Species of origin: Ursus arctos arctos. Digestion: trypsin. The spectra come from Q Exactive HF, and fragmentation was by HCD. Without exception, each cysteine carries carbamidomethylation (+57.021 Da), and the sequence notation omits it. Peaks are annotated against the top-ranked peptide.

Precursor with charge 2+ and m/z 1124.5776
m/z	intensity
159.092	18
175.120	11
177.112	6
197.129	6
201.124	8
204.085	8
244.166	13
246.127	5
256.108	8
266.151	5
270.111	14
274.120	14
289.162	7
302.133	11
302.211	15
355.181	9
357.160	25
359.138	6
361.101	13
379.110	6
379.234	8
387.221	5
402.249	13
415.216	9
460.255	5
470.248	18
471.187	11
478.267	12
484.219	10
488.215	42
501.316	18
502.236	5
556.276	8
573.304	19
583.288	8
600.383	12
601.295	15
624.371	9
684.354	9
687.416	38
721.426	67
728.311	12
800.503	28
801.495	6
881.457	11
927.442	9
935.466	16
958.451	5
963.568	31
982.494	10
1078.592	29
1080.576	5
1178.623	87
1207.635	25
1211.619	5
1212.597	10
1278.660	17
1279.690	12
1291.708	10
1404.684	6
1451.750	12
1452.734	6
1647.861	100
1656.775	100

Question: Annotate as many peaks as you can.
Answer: y15 1647.861; y11 1178.623; y7 721.426; b4 488.215; internal-PVC 357.160; a5 573.304; imm(W) 159.092; b5 601.295; b2 274.120; y2 244.166; internal-PPPSV 478.267; y13 1451.750; internal-SVD 302.133; y8 881.457; y9 982.494; y12 1291.708; y6 624.371; b3-H2O 355.181; internal-SVDI 415.216; b2-H2O 256.108; b5-H2O 583.288; internal-TCP 359.138; a2 246.127

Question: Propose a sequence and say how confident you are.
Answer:
1. WSVDIPVCIPVTCPPPSVPK (99%)

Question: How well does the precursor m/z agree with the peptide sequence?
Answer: Calculated m/z: 1124.5789; error: -1.1 ppm.

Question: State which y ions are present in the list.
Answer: y2, y6, y7, y8, y9, y11, y12, y13 and y15.

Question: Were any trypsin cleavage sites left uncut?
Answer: Missed sites: 0.